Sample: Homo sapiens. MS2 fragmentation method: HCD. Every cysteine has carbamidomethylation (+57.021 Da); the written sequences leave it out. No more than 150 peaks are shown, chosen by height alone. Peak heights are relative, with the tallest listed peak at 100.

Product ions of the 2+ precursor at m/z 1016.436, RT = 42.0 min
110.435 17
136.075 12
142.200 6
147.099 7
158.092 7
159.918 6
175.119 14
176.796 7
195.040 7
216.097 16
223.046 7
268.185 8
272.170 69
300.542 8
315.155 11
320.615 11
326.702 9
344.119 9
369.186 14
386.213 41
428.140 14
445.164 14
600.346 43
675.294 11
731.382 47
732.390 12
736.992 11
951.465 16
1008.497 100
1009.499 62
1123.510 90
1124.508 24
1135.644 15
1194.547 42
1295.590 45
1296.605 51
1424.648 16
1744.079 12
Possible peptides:
1) TNNDYETADGGYMTLNPR (confidence 0.99)
Elemental formula: C84H126N24O33S; Calculated monoisotopic mass: 2030.8640 Da; Share of listed intensity explained: 78%; Measured neutral mass: 2030.857 Da
Fragment matches:
y1 175.119
y2 272.170
y3 386.213
y5 600.346
y6 731.382
y8 951.465
y9 1008.497
y10 1123.510
y11 1194.547
y12 1295.590
y13 1424.648
b2 216.097
b4 445.164
y1-NH3 158.092
y3-NH3 369.186
b4-NH3 428.140
int NND 344.119
imm. Y 136.075
y6 13C 732.390
y9 13C 1009.499
y10 13C 1124.508